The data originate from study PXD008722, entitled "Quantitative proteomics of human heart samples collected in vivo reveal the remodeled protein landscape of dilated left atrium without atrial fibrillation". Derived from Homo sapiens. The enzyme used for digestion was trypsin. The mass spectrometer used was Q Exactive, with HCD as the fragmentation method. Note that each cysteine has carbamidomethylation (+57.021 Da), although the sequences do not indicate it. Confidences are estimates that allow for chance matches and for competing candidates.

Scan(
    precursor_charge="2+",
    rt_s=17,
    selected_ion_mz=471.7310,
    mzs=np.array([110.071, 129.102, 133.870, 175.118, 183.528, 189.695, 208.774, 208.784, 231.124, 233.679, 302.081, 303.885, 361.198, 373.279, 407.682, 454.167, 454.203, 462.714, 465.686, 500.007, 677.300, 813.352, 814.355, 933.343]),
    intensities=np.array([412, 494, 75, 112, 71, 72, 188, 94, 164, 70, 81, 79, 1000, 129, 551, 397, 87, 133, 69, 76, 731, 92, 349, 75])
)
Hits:
* KHGSGDWR (highly likely)
Modifications: none | Error: +0.7 ppm | Backbone bonds with an ion: 4 of 7 | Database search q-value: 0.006 | Residues whose order the peaks leave open: G3-D6
Ion assignments: {"175.118": "y1 +R", "361.198": "y2 +W", "677.300": "y6", "814.355": "y7 +H", "407.682": "y7^2+", "110.071": "immonium H"}